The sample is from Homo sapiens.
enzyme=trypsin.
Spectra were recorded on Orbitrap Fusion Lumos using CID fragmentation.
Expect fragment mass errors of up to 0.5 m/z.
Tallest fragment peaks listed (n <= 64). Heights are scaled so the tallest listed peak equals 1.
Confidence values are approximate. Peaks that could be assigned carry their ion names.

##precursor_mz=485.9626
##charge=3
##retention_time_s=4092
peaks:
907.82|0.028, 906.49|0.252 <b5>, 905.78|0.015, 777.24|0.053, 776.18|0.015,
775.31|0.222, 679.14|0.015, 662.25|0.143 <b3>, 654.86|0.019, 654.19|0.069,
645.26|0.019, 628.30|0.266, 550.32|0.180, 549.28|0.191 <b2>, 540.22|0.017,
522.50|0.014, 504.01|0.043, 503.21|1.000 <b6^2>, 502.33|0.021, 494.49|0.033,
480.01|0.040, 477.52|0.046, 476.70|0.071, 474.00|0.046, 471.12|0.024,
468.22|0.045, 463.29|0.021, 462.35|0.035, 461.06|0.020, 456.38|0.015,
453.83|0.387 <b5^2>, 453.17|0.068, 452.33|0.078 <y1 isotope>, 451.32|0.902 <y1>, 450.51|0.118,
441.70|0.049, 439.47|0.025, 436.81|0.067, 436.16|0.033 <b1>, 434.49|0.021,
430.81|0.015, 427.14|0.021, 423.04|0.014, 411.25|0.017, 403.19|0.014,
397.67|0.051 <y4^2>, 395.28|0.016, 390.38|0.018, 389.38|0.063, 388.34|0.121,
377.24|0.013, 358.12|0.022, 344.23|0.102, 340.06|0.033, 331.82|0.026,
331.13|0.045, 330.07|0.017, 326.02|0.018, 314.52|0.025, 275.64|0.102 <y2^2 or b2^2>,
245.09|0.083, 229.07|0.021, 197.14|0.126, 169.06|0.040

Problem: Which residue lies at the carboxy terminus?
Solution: K, that is, lysine.

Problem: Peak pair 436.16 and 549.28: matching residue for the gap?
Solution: Gap: 113.12 | Match: leucine or isoleucine (L/I) | Residue mass: 113.08

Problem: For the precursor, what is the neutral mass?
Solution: 1454.866 Da = 3 × (m/z − 1.00728).

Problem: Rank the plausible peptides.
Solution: (tmtpro)-MILDEVK(tmtpro)
Certainty: confident

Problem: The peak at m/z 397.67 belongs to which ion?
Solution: What appears at m/z 397.67 is y4^2, namely the last 4 residues (DEVK), charge 2+.

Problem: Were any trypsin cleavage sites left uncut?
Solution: It has none.